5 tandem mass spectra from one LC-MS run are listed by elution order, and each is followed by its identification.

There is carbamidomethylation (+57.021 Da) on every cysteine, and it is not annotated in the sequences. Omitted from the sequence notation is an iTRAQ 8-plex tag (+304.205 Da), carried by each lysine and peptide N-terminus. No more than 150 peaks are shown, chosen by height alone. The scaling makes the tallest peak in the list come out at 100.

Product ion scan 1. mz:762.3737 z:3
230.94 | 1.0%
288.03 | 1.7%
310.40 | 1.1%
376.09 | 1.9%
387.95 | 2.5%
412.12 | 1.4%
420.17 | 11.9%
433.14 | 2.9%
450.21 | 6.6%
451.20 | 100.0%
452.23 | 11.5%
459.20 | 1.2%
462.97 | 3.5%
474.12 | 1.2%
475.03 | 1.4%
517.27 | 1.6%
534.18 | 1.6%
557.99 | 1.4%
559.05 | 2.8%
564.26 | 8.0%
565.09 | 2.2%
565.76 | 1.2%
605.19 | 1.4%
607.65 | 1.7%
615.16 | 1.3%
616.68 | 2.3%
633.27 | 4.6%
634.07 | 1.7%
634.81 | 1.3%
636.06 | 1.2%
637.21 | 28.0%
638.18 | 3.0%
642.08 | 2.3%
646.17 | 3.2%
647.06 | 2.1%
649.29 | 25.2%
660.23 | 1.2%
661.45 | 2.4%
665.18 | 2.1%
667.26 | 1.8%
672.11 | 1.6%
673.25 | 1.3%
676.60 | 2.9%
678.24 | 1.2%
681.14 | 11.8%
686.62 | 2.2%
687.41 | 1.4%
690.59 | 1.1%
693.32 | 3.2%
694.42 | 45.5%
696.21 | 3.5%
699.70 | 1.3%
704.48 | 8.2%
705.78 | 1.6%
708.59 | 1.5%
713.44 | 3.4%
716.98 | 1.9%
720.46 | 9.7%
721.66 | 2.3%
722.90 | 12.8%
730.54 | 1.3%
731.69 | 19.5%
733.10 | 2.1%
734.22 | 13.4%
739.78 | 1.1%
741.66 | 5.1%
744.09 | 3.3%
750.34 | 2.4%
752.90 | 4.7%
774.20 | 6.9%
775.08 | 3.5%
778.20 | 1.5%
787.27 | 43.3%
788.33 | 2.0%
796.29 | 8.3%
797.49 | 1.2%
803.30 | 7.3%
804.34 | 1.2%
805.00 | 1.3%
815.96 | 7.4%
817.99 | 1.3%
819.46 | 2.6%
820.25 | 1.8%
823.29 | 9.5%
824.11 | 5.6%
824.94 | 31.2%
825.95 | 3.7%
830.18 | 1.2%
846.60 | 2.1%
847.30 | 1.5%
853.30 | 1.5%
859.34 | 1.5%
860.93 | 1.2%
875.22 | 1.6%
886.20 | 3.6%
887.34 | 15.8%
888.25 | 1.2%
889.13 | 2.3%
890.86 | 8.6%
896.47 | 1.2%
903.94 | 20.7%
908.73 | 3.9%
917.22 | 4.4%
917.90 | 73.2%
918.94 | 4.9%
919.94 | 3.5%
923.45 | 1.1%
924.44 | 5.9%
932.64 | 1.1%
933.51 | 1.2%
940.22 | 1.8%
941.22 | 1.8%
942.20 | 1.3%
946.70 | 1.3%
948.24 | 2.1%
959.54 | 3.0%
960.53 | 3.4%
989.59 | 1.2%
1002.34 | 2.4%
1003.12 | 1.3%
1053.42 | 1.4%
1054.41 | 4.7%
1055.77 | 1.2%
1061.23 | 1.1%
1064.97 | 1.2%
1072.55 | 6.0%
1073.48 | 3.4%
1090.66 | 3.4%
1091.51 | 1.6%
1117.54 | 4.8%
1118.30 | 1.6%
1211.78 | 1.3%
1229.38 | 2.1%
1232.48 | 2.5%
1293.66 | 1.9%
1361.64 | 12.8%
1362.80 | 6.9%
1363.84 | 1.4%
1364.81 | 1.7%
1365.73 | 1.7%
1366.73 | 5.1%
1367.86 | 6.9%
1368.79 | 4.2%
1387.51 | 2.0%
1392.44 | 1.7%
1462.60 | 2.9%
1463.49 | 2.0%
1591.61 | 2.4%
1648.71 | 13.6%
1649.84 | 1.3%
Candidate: DPEQIDDDETEGWK, 0.99
Identified fragments:
m/z 420.17: b1
m/z 451.20: y1
m/z 452.23: y1 M+1
m/z 616.68: b8²⁺
m/z 637.21: y2
m/z 638.18: y2 M+1
m/z 646.17: b3
m/z 681.14: b9²⁺
m/z 694.42: y3
m/z 722.90: b10-H2O²⁺
m/z 731.69: b10²⁺
m/z 774.20: b4
m/z 775.08: b4 M+1
m/z 787.27: b11-H2O²⁺
m/z 796.29: b11²⁺
m/z 823.29: y4
m/z 824.11: y4 M+1
m/z 824.94: b12²⁺
m/z 887.34: b5
m/z 888.25: b5 M+1
m/z 917.90: b13²⁺
m/z 924.44: y5
m/z 1002.34: b6
m/z 1117.54: b7
m/z 1232.48: b8
m/z 1361.64: b9
m/z 1362.80: b9 M+1
m/z 1462.60: b10
m/z 1463.49: b10 M+1
m/z 1591.61: b11
m/z 1648.71: b12
m/z 1649.84: b12 M+1

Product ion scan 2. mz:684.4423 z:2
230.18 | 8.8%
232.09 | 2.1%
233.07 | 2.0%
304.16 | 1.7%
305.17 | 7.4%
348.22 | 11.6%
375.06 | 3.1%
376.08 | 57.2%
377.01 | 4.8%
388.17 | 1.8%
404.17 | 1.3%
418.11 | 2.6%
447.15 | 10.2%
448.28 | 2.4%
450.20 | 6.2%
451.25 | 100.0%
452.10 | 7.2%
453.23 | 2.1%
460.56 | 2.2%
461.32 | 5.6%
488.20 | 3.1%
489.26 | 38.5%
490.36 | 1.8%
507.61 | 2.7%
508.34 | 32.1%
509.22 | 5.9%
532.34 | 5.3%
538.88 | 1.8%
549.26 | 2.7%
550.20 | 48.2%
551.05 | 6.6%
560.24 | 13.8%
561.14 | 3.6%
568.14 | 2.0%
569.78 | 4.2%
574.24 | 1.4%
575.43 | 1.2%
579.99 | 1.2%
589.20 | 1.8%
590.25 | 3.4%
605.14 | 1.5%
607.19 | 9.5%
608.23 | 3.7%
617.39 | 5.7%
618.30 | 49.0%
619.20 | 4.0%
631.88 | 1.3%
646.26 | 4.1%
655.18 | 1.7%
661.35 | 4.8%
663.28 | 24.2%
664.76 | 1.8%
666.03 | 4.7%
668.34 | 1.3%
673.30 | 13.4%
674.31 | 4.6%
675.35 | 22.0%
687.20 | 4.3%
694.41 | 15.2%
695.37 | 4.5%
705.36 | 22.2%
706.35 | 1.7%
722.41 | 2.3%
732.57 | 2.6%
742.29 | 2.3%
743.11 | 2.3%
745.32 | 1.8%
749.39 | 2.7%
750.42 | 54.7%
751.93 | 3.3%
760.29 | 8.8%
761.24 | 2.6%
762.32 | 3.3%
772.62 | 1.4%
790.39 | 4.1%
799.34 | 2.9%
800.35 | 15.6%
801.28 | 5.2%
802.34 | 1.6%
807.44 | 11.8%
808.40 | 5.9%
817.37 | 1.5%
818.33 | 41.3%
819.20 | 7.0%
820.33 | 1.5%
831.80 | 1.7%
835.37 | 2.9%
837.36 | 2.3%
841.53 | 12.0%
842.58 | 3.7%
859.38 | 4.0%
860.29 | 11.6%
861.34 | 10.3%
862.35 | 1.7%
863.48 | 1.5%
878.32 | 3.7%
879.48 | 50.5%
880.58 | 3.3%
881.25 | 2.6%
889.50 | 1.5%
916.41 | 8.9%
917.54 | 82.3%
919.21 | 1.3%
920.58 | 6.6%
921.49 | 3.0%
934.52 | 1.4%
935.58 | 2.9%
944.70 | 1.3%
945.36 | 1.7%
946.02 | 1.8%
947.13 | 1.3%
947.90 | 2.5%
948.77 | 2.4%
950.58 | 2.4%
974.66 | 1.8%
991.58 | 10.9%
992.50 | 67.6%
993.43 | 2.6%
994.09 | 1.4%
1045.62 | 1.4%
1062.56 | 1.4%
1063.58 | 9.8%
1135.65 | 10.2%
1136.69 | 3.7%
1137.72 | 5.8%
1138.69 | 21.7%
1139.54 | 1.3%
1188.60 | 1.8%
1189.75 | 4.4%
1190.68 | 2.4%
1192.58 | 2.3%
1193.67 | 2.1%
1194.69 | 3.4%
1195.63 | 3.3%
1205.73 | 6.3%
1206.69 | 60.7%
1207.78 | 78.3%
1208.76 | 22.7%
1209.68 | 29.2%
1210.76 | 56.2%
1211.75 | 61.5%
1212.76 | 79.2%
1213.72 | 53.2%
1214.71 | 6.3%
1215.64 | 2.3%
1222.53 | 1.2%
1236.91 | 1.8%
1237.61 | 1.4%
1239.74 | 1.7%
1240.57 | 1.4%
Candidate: AIESLVK, 0.99
Identified fragments:
m/z 348.22: a1
m/z 376.08: b1
m/z 377.01: b1 M+1
m/z 451.25: y1
m/z 452.10: y1 M+1
m/z 461.32: a2
m/z 489.26: b2
m/z 490.36: b2 M+1
m/z 532.34: y2-H2O
m/z 550.20: y2
m/z 551.05: y2 M+1
m/z 590.25: a3
m/z 618.30: b3
m/z 619.20: b3 M+1
m/z 663.28: y3
m/z 675.35: precursor-H2O²⁺
m/z 705.36: b4
m/z 706.35: b4 M+1
m/z 750.42: y4
m/z 790.39: a5
m/z 800.35: b5-H2O
m/z 801.28: b5-H2O M+1
m/z 818.33: b5
m/z 819.20: b5 M+1
m/z 879.48: y5
m/z 880.58: y5 M+1
m/z 917.54: b6
m/z 992.50: y6
m/z 993.43: y6 M+1

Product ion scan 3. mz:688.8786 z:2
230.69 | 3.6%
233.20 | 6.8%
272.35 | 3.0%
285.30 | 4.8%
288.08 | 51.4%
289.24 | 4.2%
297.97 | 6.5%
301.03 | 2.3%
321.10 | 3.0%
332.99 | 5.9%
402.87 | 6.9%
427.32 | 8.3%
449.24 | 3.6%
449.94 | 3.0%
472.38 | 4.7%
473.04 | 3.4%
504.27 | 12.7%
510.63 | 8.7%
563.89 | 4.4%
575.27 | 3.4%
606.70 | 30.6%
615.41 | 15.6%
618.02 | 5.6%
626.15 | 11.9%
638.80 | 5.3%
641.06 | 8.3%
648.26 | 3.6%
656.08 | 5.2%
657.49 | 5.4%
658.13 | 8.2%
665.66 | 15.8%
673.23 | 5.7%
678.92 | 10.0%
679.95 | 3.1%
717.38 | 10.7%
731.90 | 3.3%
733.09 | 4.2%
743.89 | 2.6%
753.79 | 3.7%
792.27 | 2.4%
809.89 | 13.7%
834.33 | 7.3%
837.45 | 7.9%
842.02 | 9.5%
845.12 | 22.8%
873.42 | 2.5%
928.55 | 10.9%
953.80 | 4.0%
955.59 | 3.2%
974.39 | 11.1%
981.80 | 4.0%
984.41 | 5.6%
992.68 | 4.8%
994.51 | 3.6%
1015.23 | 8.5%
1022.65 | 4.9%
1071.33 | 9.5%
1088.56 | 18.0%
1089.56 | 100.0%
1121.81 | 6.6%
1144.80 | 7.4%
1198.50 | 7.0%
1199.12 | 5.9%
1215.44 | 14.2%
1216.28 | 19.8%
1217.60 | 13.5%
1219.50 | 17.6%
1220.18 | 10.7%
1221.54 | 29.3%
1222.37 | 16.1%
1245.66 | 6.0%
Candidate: GSPWIEDLR, 0.95
Identified fragments:
m/z 288.08: y2
m/z 449.24: b2
m/z 845.12: b5
m/z 928.55: y7
m/z 974.39: b6
m/z 1015.23: y8
m/z 1071.33: b7-H2O
m/z 1089.56: b7

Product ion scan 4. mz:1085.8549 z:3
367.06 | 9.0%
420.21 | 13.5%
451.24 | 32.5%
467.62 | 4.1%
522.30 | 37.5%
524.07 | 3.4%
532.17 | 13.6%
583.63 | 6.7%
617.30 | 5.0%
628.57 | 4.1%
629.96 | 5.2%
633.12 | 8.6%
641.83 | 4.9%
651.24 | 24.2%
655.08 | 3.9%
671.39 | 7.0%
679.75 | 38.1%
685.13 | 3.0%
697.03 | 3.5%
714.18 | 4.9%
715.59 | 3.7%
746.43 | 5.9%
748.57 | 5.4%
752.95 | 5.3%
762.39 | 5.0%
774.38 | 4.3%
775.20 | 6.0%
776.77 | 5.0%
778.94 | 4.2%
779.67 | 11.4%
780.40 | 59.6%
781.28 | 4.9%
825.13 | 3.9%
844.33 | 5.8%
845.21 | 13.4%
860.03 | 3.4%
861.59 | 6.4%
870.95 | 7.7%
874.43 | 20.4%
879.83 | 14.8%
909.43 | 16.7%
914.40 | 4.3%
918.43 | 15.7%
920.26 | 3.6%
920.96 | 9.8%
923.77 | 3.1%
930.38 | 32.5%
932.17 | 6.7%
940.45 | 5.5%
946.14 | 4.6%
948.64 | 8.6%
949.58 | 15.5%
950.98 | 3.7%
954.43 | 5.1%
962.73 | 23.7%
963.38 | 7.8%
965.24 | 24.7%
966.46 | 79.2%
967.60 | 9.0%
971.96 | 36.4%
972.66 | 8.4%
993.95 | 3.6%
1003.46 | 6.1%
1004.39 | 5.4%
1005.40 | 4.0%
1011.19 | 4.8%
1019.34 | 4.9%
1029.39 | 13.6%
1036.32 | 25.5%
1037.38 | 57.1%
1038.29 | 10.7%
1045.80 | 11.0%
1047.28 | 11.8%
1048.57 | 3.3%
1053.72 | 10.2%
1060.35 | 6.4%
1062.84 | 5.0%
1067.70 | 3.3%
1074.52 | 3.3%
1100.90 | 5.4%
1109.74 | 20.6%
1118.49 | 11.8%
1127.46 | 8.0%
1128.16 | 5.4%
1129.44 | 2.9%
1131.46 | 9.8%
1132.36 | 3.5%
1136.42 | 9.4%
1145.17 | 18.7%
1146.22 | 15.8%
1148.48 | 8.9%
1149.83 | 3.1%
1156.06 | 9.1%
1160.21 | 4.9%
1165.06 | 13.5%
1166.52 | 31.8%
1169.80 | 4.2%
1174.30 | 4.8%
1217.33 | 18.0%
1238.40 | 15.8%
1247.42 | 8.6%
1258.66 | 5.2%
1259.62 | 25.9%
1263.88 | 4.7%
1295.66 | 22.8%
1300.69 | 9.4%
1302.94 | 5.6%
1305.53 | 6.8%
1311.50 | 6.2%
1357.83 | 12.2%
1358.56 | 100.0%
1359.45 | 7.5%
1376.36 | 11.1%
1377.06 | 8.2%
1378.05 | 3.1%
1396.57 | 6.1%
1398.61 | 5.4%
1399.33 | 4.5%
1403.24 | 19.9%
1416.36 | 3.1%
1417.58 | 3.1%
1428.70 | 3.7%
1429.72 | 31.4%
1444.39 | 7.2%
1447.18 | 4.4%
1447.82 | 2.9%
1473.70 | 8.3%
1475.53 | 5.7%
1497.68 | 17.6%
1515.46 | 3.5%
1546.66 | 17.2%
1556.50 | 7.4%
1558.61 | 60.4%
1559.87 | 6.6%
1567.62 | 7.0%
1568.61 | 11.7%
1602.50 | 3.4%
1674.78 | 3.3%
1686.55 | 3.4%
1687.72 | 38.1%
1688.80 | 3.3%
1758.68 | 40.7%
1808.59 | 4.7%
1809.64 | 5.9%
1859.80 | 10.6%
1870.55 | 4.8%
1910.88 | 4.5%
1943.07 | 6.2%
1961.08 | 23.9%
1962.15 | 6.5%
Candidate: DPEEVEQQVAEEATTEEAGEEEAK, 0.99
Identified fragments:
m/z 420.21: b1
m/z 451.24: y1
m/z 522.30: y2
m/z 651.24: y3
m/z 679.75: b9²⁺
m/z 762.39: y4-H2O
m/z 775.20: b4
m/z 780.40: y4
m/z 781.28: y4 M+1
m/z 874.43: b5
m/z 879.83: b13²⁺
m/z 909.43: y5
m/z 930.38: b14²⁺
m/z 949.58: y15²⁺
m/z 966.46: y6
m/z 967.60: y6 M+1
m/z 971.96: b15-H2O²⁺
m/z 1003.46: b6
m/z 1037.38: y7
m/z 1038.29: y7 M+1
m/z 1045.80: b16²⁺
m/z 1131.46: b7
m/z 1132.36: b7 M+1
m/z 1136.42: b18-H2O²⁺
m/z 1148.48: y8-H2O
m/z 1165.06: b19-H2O²⁺
m/z 1166.52: y8
m/z 1238.40: b20²⁺
m/z 1259.62: b8
m/z 1295.66: y9
m/z 1305.53: y21²⁺
m/z 1358.56: b9
m/z 1359.45: b9 M+1
m/z 1396.57: y10
m/z 1403.24: b23²⁺
m/z 1429.72: b10
m/z 1497.68: y11
m/z 1558.61: b11
m/z 1568.61: y12
m/z 1687.72: b12
m/z 1688.80: b12 M+1
m/z 1758.68: b13
m/z 1859.80: b14
m/z 1961.08: b15
m/z 1962.15: b15 M+1

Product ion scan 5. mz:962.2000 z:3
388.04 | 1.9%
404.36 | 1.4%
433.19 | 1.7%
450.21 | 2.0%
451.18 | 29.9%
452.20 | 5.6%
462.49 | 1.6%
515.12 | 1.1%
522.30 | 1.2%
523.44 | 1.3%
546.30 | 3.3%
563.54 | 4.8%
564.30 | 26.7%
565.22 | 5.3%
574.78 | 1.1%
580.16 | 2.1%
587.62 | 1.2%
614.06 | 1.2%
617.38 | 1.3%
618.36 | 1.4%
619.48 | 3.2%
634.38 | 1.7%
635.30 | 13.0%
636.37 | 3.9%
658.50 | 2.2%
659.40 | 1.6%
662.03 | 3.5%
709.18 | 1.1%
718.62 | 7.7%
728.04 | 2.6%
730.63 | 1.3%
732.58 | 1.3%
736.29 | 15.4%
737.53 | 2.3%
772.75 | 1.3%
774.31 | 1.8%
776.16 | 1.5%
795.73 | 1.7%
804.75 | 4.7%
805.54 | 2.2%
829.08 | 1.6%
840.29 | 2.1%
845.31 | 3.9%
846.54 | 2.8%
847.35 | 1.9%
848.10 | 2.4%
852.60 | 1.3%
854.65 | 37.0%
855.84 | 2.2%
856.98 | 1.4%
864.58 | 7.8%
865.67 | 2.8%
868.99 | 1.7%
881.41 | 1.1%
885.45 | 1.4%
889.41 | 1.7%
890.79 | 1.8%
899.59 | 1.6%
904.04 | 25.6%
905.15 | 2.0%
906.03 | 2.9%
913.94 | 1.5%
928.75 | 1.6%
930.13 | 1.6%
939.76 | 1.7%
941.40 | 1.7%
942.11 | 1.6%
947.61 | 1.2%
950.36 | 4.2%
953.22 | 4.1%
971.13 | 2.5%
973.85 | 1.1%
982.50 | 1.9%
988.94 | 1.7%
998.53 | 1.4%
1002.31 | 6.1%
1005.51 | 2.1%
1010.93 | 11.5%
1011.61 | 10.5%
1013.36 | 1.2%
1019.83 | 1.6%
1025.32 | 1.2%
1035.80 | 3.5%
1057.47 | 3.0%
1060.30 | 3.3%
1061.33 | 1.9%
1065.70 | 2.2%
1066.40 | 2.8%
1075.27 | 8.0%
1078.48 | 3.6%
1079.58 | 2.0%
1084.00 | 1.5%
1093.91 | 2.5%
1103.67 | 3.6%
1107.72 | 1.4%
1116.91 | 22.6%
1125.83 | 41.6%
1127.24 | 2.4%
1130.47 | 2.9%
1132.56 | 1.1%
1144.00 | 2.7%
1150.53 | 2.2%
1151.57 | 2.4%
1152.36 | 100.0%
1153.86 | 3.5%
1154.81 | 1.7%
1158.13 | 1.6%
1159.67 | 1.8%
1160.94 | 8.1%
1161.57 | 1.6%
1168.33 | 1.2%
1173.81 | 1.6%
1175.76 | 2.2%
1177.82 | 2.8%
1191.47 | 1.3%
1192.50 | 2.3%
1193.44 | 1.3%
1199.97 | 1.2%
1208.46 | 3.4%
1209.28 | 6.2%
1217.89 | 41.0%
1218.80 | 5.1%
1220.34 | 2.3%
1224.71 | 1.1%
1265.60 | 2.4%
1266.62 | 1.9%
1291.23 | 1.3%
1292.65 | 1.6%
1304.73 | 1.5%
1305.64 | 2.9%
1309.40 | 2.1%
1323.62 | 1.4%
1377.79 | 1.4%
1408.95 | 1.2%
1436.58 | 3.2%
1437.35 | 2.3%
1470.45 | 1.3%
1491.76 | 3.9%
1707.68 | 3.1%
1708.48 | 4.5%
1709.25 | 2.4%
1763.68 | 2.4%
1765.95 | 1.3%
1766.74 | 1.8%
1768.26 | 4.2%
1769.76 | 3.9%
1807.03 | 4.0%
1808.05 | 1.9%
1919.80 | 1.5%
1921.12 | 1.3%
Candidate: VGGTIDDTEMIDGVVLTQTAIK, 0.99
Identified fragments:
m/z 451.18: y1
m/z 452.20: y1 M+1
m/z 546.30: y2-H2O
m/z 564.30: y2
m/z 565.22: y2 M+1
m/z 635.30: y3
m/z 636.37: y3 M+1
m/z 736.29: y4
m/z 804.75: b13²⁺
m/z 845.31: b14-H2O²⁺
m/z 854.65: b14²⁺
m/z 864.58: y5
m/z 865.67: y5 M+1
m/z 904.04: b15²⁺
m/z 1075.27: b18²⁺
m/z 1078.48: y7
m/z 1079.58: y7 M+1
m/z 1116.91: b19-H2O²⁺ or b19-NH3²⁺
m/z 1125.83: b19²⁺
m/z 1152.36: b20-H2O²⁺
m/z 1160.94: b20²⁺
m/z 1192.50: b9
m/z 1193.44: b9 M+1
m/z 1217.89: b21²⁺
m/z 1436.58: b11
m/z 1707.68: b14

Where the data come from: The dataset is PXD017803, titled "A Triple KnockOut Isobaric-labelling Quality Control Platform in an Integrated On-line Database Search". Sample source (organism): Saccharomyces cerevisiae. Yeast digests labelled with TMTpro following the SL-TMT protocol; analysed on Orbitrap Fusion/Fusion Lumos by real-time search SPS-MS3 or high-resolution MS2. The enzyme used for digestion was trypsin. Peptide fragmentation: CID. Fragment m/z values are accurate only to about 0.5.